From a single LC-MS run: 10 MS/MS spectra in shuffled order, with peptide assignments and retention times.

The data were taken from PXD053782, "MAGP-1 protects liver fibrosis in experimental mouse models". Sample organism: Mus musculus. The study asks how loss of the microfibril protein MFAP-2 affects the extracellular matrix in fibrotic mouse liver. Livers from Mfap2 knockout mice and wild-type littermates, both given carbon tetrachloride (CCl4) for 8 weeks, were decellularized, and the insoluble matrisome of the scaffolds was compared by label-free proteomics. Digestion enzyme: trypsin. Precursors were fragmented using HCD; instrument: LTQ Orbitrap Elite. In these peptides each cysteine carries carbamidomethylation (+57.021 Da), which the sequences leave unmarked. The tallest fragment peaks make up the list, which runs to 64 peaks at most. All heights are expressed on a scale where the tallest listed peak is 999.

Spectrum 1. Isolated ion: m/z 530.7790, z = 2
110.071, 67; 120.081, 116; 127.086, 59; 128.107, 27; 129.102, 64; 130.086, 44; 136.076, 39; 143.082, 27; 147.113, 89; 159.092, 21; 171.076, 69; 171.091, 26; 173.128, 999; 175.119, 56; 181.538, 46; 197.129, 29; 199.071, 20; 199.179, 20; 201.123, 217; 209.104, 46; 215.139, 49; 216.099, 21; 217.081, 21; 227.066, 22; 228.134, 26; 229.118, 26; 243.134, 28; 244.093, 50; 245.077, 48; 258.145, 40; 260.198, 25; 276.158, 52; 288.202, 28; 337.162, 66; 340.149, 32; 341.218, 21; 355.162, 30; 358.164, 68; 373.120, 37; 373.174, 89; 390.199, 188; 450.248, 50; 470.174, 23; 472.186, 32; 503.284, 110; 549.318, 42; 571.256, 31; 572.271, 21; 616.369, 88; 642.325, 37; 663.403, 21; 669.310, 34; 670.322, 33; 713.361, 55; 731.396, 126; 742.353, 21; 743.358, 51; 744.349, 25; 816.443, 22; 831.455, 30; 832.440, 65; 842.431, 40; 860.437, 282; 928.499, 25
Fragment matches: y1 = 147.113, y2 = 276.158, y3 = 390.199, y4 = 503.284, y5 = 616.369, y6 = 731.396, y7 = 860.437, b2 = 201.123, y1-H2O = 129.102, y1-NH3 = 130.086, y2-H2O = 258.145, y3-NH3 = 373.174, y7-H2O = 842.431, a2 = 173.128, int. LE-CO = 215.139, int. NE-CO = 216.099, int. ED-CO = 217.081, int. ED-H2O = 227.066, int. LN = 228.134, int. DL = 229.118, int. LE = 243.134, int. NE = 244.093, int. ED = 245.077, int. LED-H2O = 340.149, int. LLN = 341.218, int. LED = 358.164
Sequence: SLEDLLNEK, 99%
RT (min): 50.6

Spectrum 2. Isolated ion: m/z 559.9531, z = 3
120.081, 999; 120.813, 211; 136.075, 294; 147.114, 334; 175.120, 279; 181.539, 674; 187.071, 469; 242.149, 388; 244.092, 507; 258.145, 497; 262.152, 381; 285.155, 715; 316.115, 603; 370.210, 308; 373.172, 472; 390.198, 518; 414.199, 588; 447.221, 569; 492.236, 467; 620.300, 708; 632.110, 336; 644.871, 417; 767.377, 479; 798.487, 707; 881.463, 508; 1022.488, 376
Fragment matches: y1 = 175.120, y2 = 262.152, y4 = 492.236, y5 = 620.300, y6 = 767.377, b2 = 187.071, b3 = 316.115, int. QLQ = 370.210, imm(F) = 120.081
Sequence: ADELQLQLFQTESR, 99%
RT (min): 61.1

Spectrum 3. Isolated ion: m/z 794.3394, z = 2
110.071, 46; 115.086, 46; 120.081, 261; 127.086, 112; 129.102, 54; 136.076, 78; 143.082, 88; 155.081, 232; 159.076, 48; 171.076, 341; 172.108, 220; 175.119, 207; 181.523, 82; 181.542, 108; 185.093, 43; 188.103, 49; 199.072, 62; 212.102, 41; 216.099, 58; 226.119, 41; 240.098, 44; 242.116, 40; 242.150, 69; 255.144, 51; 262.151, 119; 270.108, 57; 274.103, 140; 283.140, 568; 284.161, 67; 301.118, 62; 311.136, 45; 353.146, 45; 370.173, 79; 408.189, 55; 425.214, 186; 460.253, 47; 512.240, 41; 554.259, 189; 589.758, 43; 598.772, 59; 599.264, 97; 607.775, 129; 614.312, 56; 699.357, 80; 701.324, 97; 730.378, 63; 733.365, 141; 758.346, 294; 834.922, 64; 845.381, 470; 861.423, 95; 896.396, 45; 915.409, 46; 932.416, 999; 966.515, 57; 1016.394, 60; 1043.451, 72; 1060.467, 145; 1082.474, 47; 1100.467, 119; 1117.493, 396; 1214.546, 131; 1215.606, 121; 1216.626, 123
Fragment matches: y1 = 175.119, y2 = 262.151, y3 = 425.214, y4 = 554.259, y5 = 701.324, y6 = 758.346, y7 = 845.381, y8 = 932.416, y9 = 1060.467, y10 = 1117.493, y11 = 1214.546, y11++ = 607.775, y3-NH3 = 408.189, y9-NH3 = 1043.451, y10-NH3 = 1100.467, y11-H2O++ = 598.772, y11-NH3++ = 599.264, a2 = 199.072, int. PG-CO = 127.086, int. PG = 155.081, int. QS-CO = 188.103, int. QS = 216.099, int. PGQ = 283.140, int. PGQS = 370.173, imm(F) = 120.081, imm(Y) = 136.076
Sequence: (-17.03)-QDFPGQSSGFEYSR, 99%
RT (min): 46.7

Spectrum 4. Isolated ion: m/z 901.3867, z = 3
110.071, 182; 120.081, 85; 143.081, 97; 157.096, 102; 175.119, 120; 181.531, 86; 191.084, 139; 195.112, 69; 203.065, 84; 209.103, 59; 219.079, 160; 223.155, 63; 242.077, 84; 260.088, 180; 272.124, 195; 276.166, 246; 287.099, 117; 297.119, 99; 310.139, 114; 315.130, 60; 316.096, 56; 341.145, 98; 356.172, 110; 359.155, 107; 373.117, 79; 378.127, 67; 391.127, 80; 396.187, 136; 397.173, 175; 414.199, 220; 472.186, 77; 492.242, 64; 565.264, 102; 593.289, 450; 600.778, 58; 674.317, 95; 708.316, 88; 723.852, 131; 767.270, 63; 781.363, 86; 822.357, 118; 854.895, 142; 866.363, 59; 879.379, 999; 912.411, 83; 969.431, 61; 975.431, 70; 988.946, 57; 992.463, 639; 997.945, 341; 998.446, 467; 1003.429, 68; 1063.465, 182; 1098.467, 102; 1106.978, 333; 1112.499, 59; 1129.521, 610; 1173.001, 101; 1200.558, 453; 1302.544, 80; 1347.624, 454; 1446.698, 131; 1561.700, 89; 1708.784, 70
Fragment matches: y1 = 175.119, y2 = 276.166, y4 = 492.242, y5 = 593.289, y6 = 708.316, y7 = 822.357, y8 = 879.379, y9 = 992.463, y10 = 1129.521, y10++ = 565.264, y11 = 1200.558, y11++ = 600.778, y12 = 1347.624, y12++ = 674.317, y13 = 1446.698, y13++ = 723.852, y14++ = 781.363, y15 = 1708.784, y15++ = 854.895, y16++ = 912.411, y17++ = 969.431, y18++ = 997.945, y19++ = 1063.465, y20++ = 1106.978, b2 = 157.096, b3 = 272.124, b4 = 359.155, y9-NH3 = 975.431, y10-NH3 = 1112.499, y18-H2O++ = 988.946, y20-NH3++ = 1098.467, b4-H2O = 341.145, b5-H2O = 472.186, int. SM-CO = 191.084, int. DS = 203.065, int. AH = 209.103, int. SM = 219.079, int. GDS-H2O = 242.077, int. GDS = 260.088, int. GND = 287.099, int. FAH = 356.172, int. DFD = 378.127, int. GDSM = 391.127, imm(H) = 110.071, imm(F) = 120.081, y18++ 13C = 998.446
Sequence: VGDSMSMGNDFDVFAHIGNDTSETR, 99%
RT (min): 67.9

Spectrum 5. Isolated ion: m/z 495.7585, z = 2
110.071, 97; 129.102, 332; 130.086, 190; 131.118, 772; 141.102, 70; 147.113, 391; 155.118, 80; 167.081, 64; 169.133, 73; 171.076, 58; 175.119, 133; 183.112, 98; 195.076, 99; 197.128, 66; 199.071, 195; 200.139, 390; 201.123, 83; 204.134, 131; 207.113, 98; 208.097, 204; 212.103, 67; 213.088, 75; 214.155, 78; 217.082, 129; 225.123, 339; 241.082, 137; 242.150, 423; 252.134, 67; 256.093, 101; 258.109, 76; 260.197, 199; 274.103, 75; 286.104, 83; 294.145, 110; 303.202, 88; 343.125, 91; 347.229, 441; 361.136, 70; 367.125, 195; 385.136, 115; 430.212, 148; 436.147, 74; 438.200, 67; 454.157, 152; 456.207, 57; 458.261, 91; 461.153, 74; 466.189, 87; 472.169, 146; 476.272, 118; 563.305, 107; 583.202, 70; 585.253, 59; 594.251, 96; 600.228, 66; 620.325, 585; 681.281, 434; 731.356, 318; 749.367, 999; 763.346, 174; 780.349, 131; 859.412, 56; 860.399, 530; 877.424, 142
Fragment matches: y1 = 147.113, y2 = 260.197, y3 = 347.229, y4 = 476.272, y5 = 563.305, y6 = 620.325, y7 = 749.367, y8 = 877.424, b2 = 242.150, y1-H2O = 129.102, y1-NH3 = 130.086, y4-H2O = 458.261, y7-H2O = 731.356, y8-H2O = 859.412, y8-NH3 = 860.399, y8-H2O++ = 430.212, b2-NH3 = 225.123, a2 = 214.155, int. SL-H2O = 183.112, int. SE-H2O = 199.071, int. SL = 201.123, int. SE = 217.082, int. EGS-H2O = 256.093, int. QE = 258.109, int. EGS = 274.103, int. GSES = 361.136
Sequence: LQEGSESLK, 99%
RT (min): 19.1

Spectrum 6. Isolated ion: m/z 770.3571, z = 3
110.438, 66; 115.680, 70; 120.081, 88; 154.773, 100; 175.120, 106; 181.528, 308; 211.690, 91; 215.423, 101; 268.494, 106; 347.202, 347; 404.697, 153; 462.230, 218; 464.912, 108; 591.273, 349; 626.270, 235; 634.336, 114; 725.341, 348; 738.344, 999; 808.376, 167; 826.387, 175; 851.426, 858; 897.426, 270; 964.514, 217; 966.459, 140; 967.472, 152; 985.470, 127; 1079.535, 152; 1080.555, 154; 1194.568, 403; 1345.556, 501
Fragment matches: y1 = 175.120, y3 = 347.202, y4 = 462.230, y5 = 591.273, y6 = 738.344, y7 = 851.426, y8 = 964.514, y9 = 1079.535, y10 = 1194.568, b6 = 626.270, b7 = 725.341, b8 = 826.387, b9 = 897.426, b13 = 1345.556, b8-H2O = 808.376, b8-H2O++ = 404.697, b10-H2O = 966.459, imm(F) = 120.081
Sequence: HAGISCVTASMDDILFEDTAR, 99%
RT (min): 72.5

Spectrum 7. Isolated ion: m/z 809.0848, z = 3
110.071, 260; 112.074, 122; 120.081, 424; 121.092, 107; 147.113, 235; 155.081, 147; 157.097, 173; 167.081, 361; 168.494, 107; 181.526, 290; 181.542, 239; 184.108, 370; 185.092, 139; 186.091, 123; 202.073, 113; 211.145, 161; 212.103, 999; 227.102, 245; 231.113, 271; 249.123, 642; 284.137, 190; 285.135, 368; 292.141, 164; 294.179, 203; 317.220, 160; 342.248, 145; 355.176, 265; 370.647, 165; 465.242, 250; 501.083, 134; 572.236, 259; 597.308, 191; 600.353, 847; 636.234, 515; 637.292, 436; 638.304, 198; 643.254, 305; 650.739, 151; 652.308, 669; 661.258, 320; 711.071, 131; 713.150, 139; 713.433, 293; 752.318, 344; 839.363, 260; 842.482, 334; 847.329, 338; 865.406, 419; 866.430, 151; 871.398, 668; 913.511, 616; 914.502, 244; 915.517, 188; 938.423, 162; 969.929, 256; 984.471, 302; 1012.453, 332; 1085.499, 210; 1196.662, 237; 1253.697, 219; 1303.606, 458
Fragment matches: y1 = 147.113, y3 = 317.220, y5 = 600.353, y6 = 713.433, y7 = 842.482, y8 = 913.511, y11 = 1196.662, y12 = 1253.697, b2 = 285.135, b6 = 661.258, b8 = 871.398, b9 = 984.471, b6-H2O = 643.254, b7-H2O++ = 370.647, int. PWA = 355.176, imm(H) = 110.071, imm(F) = 120.081
Sequence: FHDSSSPLLTSGPSVAELPWAVK, 99%
RT (min): 73.4

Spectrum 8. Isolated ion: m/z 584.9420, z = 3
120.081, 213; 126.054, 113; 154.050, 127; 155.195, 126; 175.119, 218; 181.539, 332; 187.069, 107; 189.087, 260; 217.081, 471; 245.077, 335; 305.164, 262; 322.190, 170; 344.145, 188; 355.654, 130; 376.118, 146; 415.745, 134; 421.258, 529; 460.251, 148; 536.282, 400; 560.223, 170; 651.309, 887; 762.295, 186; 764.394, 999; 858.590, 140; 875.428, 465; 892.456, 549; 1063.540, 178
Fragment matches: y1 = 175.119, y2 = 322.190, y3 = 421.258, y4 = 536.282, y5 = 651.309, y6 = 764.394, y7 = 892.456, b2 = 217.081, b5 = 560.223, b7 = 762.295, y2-NH3 = 305.164, y7-NH3 = 875.428, a2 = 189.087, int. DE = 245.077, int. EVD = 344.145, int. DEM = 376.118, imm(F) = 120.081
Sequence: SEVDEMAVQLDDVFR, 99%
RT (min): 74.2

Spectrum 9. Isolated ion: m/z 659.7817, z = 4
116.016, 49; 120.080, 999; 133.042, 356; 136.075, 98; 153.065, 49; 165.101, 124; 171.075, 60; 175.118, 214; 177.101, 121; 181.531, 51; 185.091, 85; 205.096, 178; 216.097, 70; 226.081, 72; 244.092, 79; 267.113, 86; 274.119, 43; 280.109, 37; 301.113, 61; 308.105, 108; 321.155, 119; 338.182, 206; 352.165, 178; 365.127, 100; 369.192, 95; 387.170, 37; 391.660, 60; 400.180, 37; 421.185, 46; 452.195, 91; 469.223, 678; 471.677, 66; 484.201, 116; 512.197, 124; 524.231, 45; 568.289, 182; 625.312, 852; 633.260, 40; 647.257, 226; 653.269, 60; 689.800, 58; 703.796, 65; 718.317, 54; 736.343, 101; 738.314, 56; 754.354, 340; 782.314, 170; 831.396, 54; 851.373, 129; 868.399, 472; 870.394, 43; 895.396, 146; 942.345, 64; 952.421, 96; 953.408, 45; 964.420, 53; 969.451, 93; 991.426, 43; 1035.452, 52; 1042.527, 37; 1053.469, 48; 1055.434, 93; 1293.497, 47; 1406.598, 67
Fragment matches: y1 = 175.118, y2 = 338.182, y3 = 469.223, y4 = 568.289, y5 = 625.312, y6 = 754.354, y7 = 868.399, y8 = 969.451, b2 = 205.096, b3 = 352.165, b4 = 512.197, b11 = 1293.497, b11++ = 647.257, b12 = 1406.598, b12++ = 703.796, y2-NH3 = 321.155, y3-NH3 = 452.195, y6-H2O = 736.343, y7-NH3 = 851.373, y8-NH3 = 952.421, y9-NH3 = 1053.469, a2 = 177.101, a4 = 484.201, int. TN = 216.097, int. NE-H2O = 226.081, int. NE = 244.092, int. FC-CO = 280.109, int. NEG = 301.113, int. FC = 308.105, int. GFC = 365.127, int. PM(+15.99)AA = 387.170, int. NEGV = 400.180, int. PM(+15.99)AAH = 524.231, int. PM(+15.99)AAHE = 653.269, imm(F) = 120.080, imm(C(cam)) = 133.042, imm(Y) = 136.075
Sequence: FGFCPM(+15.99)AAHEEICTTNEGVMYR, 99%
RT (min): 50.8

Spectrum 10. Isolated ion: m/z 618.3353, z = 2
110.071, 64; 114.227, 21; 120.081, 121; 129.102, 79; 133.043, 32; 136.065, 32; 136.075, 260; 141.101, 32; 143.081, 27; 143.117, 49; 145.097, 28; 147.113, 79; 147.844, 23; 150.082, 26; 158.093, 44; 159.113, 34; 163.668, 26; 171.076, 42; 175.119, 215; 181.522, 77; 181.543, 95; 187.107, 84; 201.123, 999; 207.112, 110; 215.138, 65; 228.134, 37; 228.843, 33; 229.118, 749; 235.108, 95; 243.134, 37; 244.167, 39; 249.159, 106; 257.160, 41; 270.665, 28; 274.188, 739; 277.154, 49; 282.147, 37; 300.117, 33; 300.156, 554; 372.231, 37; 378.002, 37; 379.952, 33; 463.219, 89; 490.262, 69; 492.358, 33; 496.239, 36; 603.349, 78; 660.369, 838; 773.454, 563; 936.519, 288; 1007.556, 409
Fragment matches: y1 = 175.119, y2 = 274.188, y4 = 490.262, y5 = 603.349, y6 = 660.369, y7 = 773.454, y8 = 936.519, y9 = 1007.556, b2 = 229.118, b3 = 300.156, b4 = 463.219, y1-NH3 = 158.093, y2-NH3 = 257.160, b3-H2O = 282.147, a2 = 201.123, int. AY-CO = 207.112, int. IT = 215.138, int. AY = 235.108, int. YL-CO = 249.159, int. YL = 277.154, imm(Y) = 136.075
Sequence: DIAYLGITDVR, 99%
RT (min): 57.6